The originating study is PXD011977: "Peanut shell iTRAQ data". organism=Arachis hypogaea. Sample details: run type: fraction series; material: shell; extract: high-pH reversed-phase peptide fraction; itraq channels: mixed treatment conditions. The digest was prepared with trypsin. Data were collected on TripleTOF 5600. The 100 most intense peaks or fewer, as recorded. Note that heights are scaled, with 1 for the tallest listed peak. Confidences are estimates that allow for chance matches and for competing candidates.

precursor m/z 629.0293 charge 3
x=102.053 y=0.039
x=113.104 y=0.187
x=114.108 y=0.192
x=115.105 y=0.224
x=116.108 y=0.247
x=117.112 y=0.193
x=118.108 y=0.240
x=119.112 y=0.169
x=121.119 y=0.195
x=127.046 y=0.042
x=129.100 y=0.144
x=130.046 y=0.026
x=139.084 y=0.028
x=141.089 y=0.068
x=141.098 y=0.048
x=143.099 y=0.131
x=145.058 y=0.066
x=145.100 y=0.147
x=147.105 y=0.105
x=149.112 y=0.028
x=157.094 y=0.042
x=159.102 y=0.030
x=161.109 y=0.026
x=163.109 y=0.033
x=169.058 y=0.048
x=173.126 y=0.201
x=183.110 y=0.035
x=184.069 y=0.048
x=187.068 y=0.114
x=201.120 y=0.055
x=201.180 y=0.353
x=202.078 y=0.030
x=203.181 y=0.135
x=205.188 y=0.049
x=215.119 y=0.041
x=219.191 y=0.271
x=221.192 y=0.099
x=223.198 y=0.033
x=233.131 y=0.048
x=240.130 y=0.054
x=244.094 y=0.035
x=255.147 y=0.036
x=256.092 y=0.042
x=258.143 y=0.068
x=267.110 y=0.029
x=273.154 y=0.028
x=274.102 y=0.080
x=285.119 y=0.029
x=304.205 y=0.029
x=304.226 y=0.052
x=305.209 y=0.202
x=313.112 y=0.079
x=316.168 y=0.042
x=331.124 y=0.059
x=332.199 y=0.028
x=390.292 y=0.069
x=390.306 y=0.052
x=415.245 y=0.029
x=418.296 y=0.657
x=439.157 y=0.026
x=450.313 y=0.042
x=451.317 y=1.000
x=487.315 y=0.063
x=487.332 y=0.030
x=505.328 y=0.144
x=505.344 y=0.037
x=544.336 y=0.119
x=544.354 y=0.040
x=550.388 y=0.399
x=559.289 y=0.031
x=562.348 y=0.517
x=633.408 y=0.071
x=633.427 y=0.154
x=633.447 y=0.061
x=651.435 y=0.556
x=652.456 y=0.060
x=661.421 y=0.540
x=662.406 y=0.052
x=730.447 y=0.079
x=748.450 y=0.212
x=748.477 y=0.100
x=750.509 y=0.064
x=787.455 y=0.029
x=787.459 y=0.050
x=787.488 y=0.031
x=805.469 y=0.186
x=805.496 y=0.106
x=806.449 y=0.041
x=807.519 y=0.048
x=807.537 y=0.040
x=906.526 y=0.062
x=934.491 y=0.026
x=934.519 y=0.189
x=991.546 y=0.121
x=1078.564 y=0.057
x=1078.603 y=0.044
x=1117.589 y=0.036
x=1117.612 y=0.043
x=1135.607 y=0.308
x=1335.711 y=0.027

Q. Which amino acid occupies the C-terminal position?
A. Lysine, symbol K.

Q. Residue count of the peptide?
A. A total of 14 residues.

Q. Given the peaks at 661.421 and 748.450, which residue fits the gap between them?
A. Here the gap is 87.029, a match for serine (S) with its residue mass of 87.032.

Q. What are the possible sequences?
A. (itraq8)-ISGVSGEGSGVTVK(itraq8)
Match probability: 99%

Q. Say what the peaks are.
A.
mz,ion
113.104,reporter ion
114.108,reporter ion
115.105,reporter ion
116.108,reporter ion
117.112,reporter ion
118.108,reporter ion
119.112,reporter ion
121.119,reporter ion
244.094,int. GEG
256.092,int. SGE-H2O
258.143,int. GVT
274.102,int. SGE
331.124,int. SGEG
390.306,a1
418.296,b1
451.317,y1
487.315,b2-H2O
505.328,b2
544.336,b3-H2O
550.388,y2
562.348,b3
633.427,y3-H2O
651.435,y3
661.421,b4
730.447,b5-H2O
748.450,b5
750.509,y4
787.459,b6-H2O
805.469,b6
807.519,y5
906.526,a7
934.519,b7
991.546,b8
1078.564,b9
1117.589,b10-H2O
1135.607,b10
1335.711,b12

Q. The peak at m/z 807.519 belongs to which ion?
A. At m/z 807.519: y5, corresponding to the last 5 residues (GVTVK), charge 1+.

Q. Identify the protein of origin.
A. OCEL domain-containing protein (Ahy_A09g046317, A0A445BPG3), residues 2014 to 2027.

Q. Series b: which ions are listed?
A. b1, b2, b3, b4, b5, b6, b7, b8, b9, b10 and b12.